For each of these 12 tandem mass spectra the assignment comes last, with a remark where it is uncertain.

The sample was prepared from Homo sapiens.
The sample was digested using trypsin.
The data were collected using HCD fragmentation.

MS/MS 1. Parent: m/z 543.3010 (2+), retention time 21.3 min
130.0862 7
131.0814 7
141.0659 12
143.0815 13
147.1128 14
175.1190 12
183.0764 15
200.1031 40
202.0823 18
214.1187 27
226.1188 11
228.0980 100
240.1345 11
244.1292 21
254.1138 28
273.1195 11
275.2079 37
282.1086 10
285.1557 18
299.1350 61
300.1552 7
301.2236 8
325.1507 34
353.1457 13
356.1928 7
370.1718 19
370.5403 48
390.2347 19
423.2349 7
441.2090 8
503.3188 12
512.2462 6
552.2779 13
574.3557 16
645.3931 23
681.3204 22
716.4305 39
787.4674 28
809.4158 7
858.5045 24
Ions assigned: 130.0862 y(1)-NH3; 143.0815 internal-AA; 147.1128 y(1); 200.1031 a(2); 214.1187 internal-AAA; 228.0980 b(2); 244.1292 internal-DK; 275.2079 y(2); 282.1086 b(3)-NH3; 285.1557 internal-AAAA; 299.1350 b(3); 300.1552 internal-ALD; 353.1457 b(4)-NH3; 370.1718 b(4); 390.2347 y(3); 441.2090 b(5); 503.3188 y(4); 512.2462 b(6); 574.3557 y(5); 645.3931 y(6); 716.4305 y(7); 787.4674 y(8); 858.5045 y(9)
Sequence: [Acetyl]-ANAAAAALDKK
Conf.: 0.99
Cleavages seen: 9 of 10

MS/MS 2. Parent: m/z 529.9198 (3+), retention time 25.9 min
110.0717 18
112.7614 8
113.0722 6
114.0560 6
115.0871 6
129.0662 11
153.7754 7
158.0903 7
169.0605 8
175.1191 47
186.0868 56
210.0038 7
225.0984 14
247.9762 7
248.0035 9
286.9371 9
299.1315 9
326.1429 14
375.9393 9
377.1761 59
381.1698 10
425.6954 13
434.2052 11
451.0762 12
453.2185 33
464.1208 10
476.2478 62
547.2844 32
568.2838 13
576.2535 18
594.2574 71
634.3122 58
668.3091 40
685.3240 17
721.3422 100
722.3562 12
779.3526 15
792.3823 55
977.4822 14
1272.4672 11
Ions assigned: 110.0717 imm. H; 158.0903 y(1)-NH3; 175.1191 y(1); 225.0984 b(2); 377.1761 y(3); 425.6954 b(9)-NH3++; 434.2052 b(9)++; 476.2478 y(4); 547.2844 y(5); 634.3122 y(6); 721.3422 y(7); 779.3526 b(8)-NH3; 792.3823 y(8)
Sequence: HSATGRGQ[Deamidated]ASSAVSDR
Conf.: 0.85
Competing matches: HSATGR[Deamidated]GQASSAVSDR (prob. 0.15)
Localization is not certain.
Cleavages seen: 8 of 15

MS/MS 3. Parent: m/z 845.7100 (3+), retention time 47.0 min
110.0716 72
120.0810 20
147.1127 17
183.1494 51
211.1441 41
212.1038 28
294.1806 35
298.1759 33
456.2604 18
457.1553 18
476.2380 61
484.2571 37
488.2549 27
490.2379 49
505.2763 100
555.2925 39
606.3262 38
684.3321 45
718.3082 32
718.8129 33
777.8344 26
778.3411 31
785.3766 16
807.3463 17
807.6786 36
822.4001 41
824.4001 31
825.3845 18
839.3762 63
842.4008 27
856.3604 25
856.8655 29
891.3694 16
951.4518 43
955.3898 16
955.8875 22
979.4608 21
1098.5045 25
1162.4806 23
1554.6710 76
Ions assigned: 110.0716 imm. H; 120.0810 imm. F; 147.1127 y(1); 294.1806 y(2); 457.1553 internal-PDDE; 488.2549 y(4)-NH3; 505.2763 y(4); 606.3262 y(5); 777.8344 y(13)++; 778.3411 y(13)++ isotope; 822.4001 y(7); 951.4518 y(8); 1098.5045 y(9); 1554.6710 y(13)
Sequence: [Acetyl]-LGSWAETGHPDDEFESETPNFK
Conf.: 0.90
Cleavages seen: 8 of 21

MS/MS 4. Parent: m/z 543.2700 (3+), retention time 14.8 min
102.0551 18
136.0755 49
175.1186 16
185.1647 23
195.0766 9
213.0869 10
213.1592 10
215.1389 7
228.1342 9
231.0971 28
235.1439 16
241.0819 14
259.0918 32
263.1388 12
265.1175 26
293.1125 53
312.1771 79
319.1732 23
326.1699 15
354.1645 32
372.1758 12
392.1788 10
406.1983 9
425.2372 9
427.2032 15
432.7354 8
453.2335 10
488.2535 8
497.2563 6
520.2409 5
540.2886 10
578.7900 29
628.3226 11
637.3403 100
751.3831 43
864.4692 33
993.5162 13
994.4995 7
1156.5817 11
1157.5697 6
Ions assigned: 102.0551 a(1); 136.0755 imm. Y; 175.1186 y(1); 185.1647 internal-LV-CO; 213.1592 internal-LV; 228.1342 internal-LN; 231.0971 a(2); 235.1439 internal-VY-CO; 241.0819 b(2)-H2O; 259.0918 b(2); 263.1388 internal-VY; 265.1175 internal-YE-CO; 293.1125 internal-YE; 312.1771 y(2); 319.1732 y(5)++; 326.1699 internal-PLD; 354.1645 b(3)-H2O; 372.1758 b(3); 392.1788 internal-VYE; 406.1983 internal-YEL; 427.2032 y(3); 432.7354 y(7)++; 453.2335 b(4)-H2O; 488.2535 y(8)-H2O++; 497.2563 y(8)++; 520.2409 internal-YELN; 540.2886 y(4); 578.7900 y(9)++; 628.3226 y(10)++; 637.3403 y(5); 751.3831 y(6); 864.4692 y(7); 993.5162 y(8); 1156.5817 y(9)
Sequence: EELVYELNPLDHR as its M+1 isotope
Conf.: 0.90
Cleavages seen: 11 of 12

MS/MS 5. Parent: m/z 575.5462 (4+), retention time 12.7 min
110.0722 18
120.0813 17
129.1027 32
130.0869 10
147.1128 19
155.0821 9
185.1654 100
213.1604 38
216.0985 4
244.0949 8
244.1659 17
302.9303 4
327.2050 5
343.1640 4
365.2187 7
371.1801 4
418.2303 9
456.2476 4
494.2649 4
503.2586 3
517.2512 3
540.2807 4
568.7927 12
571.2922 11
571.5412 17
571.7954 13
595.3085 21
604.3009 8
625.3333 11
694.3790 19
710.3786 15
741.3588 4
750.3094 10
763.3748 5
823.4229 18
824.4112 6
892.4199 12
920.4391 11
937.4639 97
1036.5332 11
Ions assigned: 110.0722 imm. H; 129.1027 y(1)-H2O; 130.0869 y(1)-NH3; 147.1128 y(1); 343.1640 internal-ADVG; 371.1801 y(7)++; 418.2303 y(4); 517.2512 b(9)-NH3++; 540.2807 y(10)++; 568.7927 y(11)++; 571.2922 parent-NH3++++; 571.5412 parent-NH3++++ isotope; 571.7954 parent-NH3++++ 2nd isotope; 604.3009 y(6); 625.3333 y(12)++; 710.3786 y(14)++; 741.3588 y(7); 750.3094 b(6)-NH3
Sequence: [Carbamyl]-KAEEEHLGILGPQLHADVGDK
Conf.: 0.90
Cleavages seen: 8 of 20

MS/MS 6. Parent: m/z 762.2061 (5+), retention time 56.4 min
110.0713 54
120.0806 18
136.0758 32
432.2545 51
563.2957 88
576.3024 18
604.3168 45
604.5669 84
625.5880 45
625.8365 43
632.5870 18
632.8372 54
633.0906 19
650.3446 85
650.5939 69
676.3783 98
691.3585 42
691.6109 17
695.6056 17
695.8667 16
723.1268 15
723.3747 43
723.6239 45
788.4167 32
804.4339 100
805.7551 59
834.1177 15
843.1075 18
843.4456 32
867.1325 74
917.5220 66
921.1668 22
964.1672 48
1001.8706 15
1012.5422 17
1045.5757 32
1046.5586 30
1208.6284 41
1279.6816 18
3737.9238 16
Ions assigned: 110.0713 imm. H; 120.0806 imm. F; 136.0758 imm. Y; 432.2545 y(4); 563.2957 y(5); 676.3783 y(6); 788.4167 b(15)++; 804.4339 y(7); 843.1075 b(23)+++; 843.4456 b(23)+++ isotope; 917.5220 y(8); 1045.5757 y(9); 1208.6284 y(10); 1279.6816 y(11)
Sequence: AFLHALLHSDNTAALHHLTVHNIAYQLQLMSAVR as its M+1 isotope
Conf.: 0.70
Competing matches: AFLHALLHSDNTAALHHLTVHN[Deamidated]IAYQLQLMSAVR (prob. 0.15)

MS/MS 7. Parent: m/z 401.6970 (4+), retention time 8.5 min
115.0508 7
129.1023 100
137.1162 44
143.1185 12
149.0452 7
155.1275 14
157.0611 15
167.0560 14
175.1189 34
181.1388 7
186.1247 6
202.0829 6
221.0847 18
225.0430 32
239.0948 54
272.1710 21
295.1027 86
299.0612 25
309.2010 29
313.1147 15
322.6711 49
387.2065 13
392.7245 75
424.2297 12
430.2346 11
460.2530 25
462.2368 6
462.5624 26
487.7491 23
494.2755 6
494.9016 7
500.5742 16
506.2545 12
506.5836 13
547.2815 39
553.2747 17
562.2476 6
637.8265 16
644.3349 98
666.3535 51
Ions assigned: 175.1189 y(1); 202.0829 b(2); 272.1710 y(2); 313.1147 b(3)-NH3; 322.6711 y(6)++; 387.2065 y(11)+++; 430.2346 y(8)++; 460.2530 y(4); 487.7491 y(9)++; 506.2545 y(14)+++; 547.2815 y(5); 637.8265 y(12)++; 644.3349 y(6)
Sequence: SNQN[Deamidated]GKDSKPSSTPR
Conf.: 0.90
Cleavages seen: 11 of 14

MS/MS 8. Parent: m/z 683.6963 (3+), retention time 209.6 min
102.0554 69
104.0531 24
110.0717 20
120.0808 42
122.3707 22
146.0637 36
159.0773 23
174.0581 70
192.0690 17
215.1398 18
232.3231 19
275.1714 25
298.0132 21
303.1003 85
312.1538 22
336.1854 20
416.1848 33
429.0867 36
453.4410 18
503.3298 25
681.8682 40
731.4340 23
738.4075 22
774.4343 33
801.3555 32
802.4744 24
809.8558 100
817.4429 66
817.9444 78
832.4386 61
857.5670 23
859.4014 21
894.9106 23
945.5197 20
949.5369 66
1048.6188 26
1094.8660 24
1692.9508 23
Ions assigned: 102.0554 imm. E; 104.0531 imm. M; 120.0808 imm. F; 146.0637 a(1); 159.0773 internal-SA; 174.0581 b(1); 303.1003 b(2); 416.1848 b(3); 503.3298 y(4); 681.8682 y(12)++; 731.4340 y(6); 738.4075 y(13)++; 802.4744 y(7); 817.4429 y(15)++; 817.9444 y(15)++ isotope; 949.5369 y(8); 1048.6188 y(9)
Sequence: [Acetyl]-MELSAIGEQVFAVESIRK
Conf.: 0.99
Cleavages seen: 10 of 17

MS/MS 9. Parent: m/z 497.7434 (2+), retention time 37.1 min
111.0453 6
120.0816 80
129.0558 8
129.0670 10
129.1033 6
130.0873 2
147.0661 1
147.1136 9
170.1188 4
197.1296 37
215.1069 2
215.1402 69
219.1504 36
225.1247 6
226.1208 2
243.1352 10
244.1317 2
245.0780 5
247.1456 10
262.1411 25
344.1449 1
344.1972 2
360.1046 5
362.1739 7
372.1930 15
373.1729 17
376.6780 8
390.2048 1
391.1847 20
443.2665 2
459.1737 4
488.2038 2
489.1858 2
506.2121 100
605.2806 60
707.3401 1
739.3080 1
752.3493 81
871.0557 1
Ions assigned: 120.0816 imm. F; 129.1033 y(1)-H2O; 130.0873 y(1)-NH3; 147.1136 y(1); 215.1402 a(2); 219.1504 internal-FV-CO; 225.1247 b(2)-H2O; 243.1352 b(2); 244.1317 y(2)-H2O; 245.0780 internal-DE; 247.1456 internal-FV; 262.1411 y(2); 344.1449 internal-VDE; 360.1046 internal-DED; 362.1739 internal-FVD; 372.1930 b(3)-H2O; 373.1729 y(3)-H2O; 376.6780 y(6)++; 390.2048 b(3); 391.1847 y(3); 459.1737 internal-VDED; 488.2038 y(4)-H2O; 489.1858 y(4)-NH3; 506.2121 y(4); 605.2806 y(5); 752.3493 y(6)
Sequence: EIFVDEDK
Conf.: 0.99
Cleavages seen: 6 of 7

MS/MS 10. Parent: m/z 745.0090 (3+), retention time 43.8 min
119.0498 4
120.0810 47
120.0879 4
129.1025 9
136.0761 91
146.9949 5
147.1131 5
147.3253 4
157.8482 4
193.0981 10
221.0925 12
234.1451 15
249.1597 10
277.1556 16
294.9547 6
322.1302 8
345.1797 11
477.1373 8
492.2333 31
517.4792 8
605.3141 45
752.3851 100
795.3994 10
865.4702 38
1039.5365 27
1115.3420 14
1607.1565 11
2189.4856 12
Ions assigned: 120.0810 imm. F; 129.1025 y(1)-H2O; 136.0761 imm. Y; 147.1131 y(1); 193.0981 a(2); 221.0925 b(2); 234.1451 y(2); 345.1797 y(3)-H2O; 492.2333 y(4); 605.3141 y(5); 752.3851 y(6); 865.4702 y(7); 1039.5365 y(9)
Sequence: YGFNSHQGTSDSSLFLEESK
Conf.: 0.90
Cleavages seen: 8 of 19

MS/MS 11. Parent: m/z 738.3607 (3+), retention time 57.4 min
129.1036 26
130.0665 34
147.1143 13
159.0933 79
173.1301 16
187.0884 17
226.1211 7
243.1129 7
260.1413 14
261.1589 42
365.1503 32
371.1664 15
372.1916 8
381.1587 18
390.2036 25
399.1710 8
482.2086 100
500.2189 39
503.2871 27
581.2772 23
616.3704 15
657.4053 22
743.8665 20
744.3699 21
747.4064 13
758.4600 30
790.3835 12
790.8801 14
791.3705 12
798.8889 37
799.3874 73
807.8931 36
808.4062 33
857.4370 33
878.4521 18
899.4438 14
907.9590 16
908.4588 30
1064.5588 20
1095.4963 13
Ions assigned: 129.1036 y(1)-H2O; 147.1143 y(1); 159.0933 imm. W; 187.0884 y(3)-NH3++; 243.1129 internal-QN; 261.1589 y(2); 372.1916 y(3)-H2O; 381.1587 b(3)-H2O; 390.2036 y(3); 399.1710 b(3); 482.2086 b(4)-H2O; 500.2189 b(4); 503.2871 y(4); 581.2772 b(5)-H2O; 616.3704 y(5); 743.8665 y(13)++; 744.3699 y(13)++ isotope; 747.4064 y(6); 798.8889 y(14)-H2O++; 799.3874 y(14)-NH3++; 807.8931 y(14)++; 857.4370 y(15)++; 878.4521 y(7); 899.4438 y(16)-NH3++; 907.9590 y(16)++; 908.4588 y(16)++ isotope; 1064.5588 y(9)
Sequence: [Gln->pyro-Glu]-QTWTVQNNGHSVMMLLENK
Conf.: 0.99
Cleavages seen: 12 of 18

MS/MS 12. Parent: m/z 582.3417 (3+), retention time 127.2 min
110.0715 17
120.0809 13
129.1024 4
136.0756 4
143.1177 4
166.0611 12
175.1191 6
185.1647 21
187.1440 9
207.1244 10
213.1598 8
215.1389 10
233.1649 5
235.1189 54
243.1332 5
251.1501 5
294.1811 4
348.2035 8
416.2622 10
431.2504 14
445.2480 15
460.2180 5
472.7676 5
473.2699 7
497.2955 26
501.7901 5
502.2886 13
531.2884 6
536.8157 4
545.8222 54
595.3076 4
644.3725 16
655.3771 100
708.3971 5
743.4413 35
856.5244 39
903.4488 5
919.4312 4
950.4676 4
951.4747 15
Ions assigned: 110.0715 imm. H; 143.1177 a(1); 175.1191 y(1); 185.1647 internal-LV-CO; 207.1244 internal-PH-CO; 213.1598 internal-LV; 235.1189 internal-PH; 251.1501 internal-HL; 348.2035 internal-PHL; 416.2622 y(3); 445.2480 b(8)++; 497.2955 y(8)++; 501.7901 b(9)++; 531.2884 y(4); 536.8157 y(9)-H2O++; 545.8222 y(9)++; 644.3725 y(5); 655.3771 b(6); 743.4413 y(6); 856.5244 y(7)
Sequence: [Acetyl]-KAGKLDPHLVLDQLR
Conf.: 0.95
Cleavages seen: 8 of 14